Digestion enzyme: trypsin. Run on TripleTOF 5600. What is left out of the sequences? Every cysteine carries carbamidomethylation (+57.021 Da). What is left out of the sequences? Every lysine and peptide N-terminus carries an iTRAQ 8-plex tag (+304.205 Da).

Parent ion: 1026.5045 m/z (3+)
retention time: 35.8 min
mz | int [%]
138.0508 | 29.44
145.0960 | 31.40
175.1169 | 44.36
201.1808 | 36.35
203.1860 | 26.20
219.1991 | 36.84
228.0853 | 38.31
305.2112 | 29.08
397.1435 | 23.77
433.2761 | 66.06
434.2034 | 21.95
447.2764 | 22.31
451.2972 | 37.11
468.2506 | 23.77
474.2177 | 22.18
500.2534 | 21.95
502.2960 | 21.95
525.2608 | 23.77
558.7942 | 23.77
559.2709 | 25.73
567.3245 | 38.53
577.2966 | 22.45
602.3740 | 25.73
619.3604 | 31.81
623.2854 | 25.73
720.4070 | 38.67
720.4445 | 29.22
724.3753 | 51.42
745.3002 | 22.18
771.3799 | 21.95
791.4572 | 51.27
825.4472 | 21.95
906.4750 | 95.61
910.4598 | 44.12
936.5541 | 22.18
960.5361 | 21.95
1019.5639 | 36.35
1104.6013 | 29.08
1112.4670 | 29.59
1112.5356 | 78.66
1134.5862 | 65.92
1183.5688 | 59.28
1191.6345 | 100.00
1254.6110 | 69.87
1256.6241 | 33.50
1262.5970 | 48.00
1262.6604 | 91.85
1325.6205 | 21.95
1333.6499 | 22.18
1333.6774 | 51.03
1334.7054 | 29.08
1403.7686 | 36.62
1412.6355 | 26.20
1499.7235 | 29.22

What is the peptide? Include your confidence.
#1 QSVTADLDGAAASSSSAAASDSVFSSVER 99%

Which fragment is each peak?
m/z 175.1169: y1
m/z 305.2112: cleaved tag
m/z 433.2761: b1
m/z 502.2960: b2-H2O
m/z 577.2966: y5
m/z 619.3604: b3
m/z 720.4070: b4
m/z 724.3753: y6
m/z 791.4572: b5
m/z 906.4750: b6
m/z 910.4598: y8
m/z 1019.5639: b7
m/z 1112.5356: y10
m/z 1134.5862: b8
m/z 1183.5688: y11
m/z 1191.6345: b9
m/z 1254.6110: y12
m/z 1262.6604: b10
m/z 1325.6205: y13
m/z 1333.6774: b11
m/z 1499.7235: y15

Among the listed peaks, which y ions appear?
y1, y5, y6, y8, y10, y11, y12, y13 and y15.

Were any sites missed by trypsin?
Zero.

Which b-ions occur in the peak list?
b1, b3, b4, b5, b6, b7, b8, b9, b10 and b11.

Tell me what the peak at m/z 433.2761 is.
Peak m/z 433.2761 -> b1: the first residue (Q), charge 1+.